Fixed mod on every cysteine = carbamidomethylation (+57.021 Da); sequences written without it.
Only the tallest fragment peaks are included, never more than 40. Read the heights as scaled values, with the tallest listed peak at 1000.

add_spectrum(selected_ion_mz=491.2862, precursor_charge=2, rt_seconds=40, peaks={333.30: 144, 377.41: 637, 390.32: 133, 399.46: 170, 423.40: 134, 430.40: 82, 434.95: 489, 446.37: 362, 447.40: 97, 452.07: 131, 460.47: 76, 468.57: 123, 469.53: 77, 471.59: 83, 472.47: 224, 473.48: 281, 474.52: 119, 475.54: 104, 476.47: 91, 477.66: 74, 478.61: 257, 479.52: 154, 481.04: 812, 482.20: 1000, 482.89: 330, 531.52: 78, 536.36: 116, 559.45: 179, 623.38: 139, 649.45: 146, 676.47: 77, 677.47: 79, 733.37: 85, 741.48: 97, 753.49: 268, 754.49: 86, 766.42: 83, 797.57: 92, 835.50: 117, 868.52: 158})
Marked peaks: 333.30: y3 +SVK | 446.37: y4 +I | 559.45: y5 +L | 753.49: y7 +GH | 377.41: y7^2 | 868.52: y8 +D | 434.95: y8^2 | 423.40: b4 | 536.36: b5 +L | 649.45: b6 +I | 835.50: b8 +SV | 482.20: precursor-H2O^2 | 447.40: y4 13C | 754.49: y7 13C
Peptide: IDGHLISVK (99%)
Precursor error: -7.8 ppm; Matched intensity: 49%; Cleavages seen: 6 of 8; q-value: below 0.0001; Measured neutral mass: 980.558 Da

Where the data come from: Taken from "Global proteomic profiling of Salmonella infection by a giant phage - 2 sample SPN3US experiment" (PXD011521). The digest was prepared with trypsin. Mass spectrometer: LTQ Orbitrap Velos. Fragment tolerance: 0.5 m/z.